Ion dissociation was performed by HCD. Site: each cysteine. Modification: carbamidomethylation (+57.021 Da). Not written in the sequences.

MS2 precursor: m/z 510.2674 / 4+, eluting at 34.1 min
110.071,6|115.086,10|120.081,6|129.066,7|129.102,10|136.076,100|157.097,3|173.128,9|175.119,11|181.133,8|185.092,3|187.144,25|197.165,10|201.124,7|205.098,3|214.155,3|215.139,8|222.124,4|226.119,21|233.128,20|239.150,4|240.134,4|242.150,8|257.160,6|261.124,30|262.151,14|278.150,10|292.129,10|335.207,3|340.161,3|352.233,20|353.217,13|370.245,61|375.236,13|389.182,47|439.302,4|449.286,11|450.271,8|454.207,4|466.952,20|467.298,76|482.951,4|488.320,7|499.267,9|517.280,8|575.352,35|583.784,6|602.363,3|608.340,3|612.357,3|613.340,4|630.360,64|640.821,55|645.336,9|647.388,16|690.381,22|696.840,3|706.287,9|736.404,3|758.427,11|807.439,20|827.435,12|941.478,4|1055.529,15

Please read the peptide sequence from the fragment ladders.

Precursor (4+) at m/z 510.2674: neutral mass 2037.040 Da.

y series, reading in from the C-terminus, initial value water plus a proton (19.018):
y1 175.119: +156.101 = R
y2 262.151: +87.032 = S
y3 375.236: +113.085 = L/I
y4 488.320: +113.084 = L/I
y5 575.352: +87.032 = S
y6 690.381: +115.029 = D
y7 827.435: +137.054 = H
y8 941.478: +114.043 = N
y9 1055.529: +114.051 = N
Last y -> MH+ (whole peptide): 982.52 = residues left unassigned

b ions read from the N-terminal end; the starting point is a proton (1.007):
b2 257.160: +256.153 = maybe K + Q; order not shown
b3 370.245: +113.085 = L/I
b4 467.298: +97.053 = P
b5 630.360: +163.062 = Y
b6 758.427: +128.067 = Q

The complement of y 1055.529 lies 225.10 from b 758.427: maybe P + Q; order not shown

So far the sequence reads {256.153}LPYQ{225.10}NNHDSLLSR, with masses in place of the unread parts. L is written for L/I.

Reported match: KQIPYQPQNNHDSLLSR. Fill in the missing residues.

256.153 Da is KQ, whose residues add up to 256.154.
225.10 Da is PQ, whose residues add up to 225.111.
Whole peptide: calculated 2037.039 Da, measured 2037.040.

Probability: 99%
Labelled peaks:
Imm-H	110.071
b2-18^2+	120.081
Imm-Y	136.076
internal SL-28	173.128
y1	175.119
internal SL	201.124
internal QI-28	214.155
internal QP	226.119
internal PY-28	233.128
b2-18	239.150
b2-17	240.134
internal QI	242.150
b2	257.160
internal PY	261.124
y2	262.151
internal YQ	292.129
internal PQN	340.161
b3-18	352.233
b3-17	353.217
b3	370.245
y3	375.236
internal PYQ	389.182
a4	439.302
b4-18	449.286
b4-17	450.271
internal PQNN	454.207
b4	467.298
y4	488.320
y5	575.352
y10-17^2+	583.784
a5	602.363
b5-18	612.357
b5-17	613.340
b5	630.360
y11^2+	640.821
y6	690.381
internal PQNNHD	706.287
b6	758.427
y7	827.435
y8	941.478
y9	1055.529